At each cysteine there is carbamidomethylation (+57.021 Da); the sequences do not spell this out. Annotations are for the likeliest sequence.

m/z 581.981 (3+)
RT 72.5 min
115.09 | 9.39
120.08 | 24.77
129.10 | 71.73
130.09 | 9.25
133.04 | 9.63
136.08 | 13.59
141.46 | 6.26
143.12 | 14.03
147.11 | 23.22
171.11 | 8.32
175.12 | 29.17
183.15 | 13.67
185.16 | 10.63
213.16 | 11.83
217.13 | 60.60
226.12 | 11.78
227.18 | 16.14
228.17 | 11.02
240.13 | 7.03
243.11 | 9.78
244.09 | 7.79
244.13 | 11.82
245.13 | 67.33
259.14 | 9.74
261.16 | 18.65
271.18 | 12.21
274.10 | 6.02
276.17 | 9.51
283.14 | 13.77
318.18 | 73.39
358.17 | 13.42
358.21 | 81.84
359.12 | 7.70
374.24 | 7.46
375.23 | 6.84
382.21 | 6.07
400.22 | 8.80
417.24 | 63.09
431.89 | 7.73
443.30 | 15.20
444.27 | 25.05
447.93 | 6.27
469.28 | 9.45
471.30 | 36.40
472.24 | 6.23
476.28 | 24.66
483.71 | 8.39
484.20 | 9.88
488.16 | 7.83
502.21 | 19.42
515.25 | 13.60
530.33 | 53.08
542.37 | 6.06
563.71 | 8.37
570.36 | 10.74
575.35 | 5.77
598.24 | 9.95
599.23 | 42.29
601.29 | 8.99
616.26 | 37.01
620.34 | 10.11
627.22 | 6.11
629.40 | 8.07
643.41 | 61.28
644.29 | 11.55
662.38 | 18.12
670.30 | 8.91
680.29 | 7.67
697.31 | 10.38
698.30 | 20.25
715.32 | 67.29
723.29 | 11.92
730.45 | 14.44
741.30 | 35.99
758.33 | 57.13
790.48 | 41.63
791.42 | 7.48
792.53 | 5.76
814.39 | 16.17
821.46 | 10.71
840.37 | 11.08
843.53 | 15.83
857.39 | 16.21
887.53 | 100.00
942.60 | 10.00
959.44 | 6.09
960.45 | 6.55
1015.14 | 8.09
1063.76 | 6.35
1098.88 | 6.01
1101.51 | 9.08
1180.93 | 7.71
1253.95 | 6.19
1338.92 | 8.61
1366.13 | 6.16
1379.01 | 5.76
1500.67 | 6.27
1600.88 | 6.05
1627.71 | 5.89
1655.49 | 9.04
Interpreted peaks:
147.11  y1
261.16  y2
318.18  y3
417.24  y4
530.33  y5
643.41  y6
790.48  y7
887.53  y8
444.27  y8²⁺
271.18  b2
400.22  b3
515.25  b4
644.29  b5
758.33  b6
857.39  b7
1101.51  b9
129.10  y1-H2O
130.09  y1-NH3
244.13  y2-NH3
382.21  b3-H2O
741.30  b6-NH3
840.37  b7-NH3
115.09  a1
358.21  internal PFL
359.12  internal DEN
374.24  internal FLL
471.30  internal PFLL
488.16  internal EDEN
502.21  internal KEDE
570.36  internal PFLLV
120.08  imm. F
Match: (carb)-VKEDENVPFLLVGNK (99%)
Chemical formula: C78H126N20O25 | Calculated monoisotopic mass: 1742.9203 Da | Observed mass: 1742.921 Da | Residues the ladder does not order: V1-K2

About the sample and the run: This one is from Homo sapiens. Conditions of this sample: clinical group: histologically normal; time: adult; material: spinal cord; extract: basic reversed-phase peptide fractionation; method: basic reversed-phase fractionation, LTQ Orbitrap Elite; fraction: 15. Proteolysis was carried out with trypsin. The fragments were produced by HCD.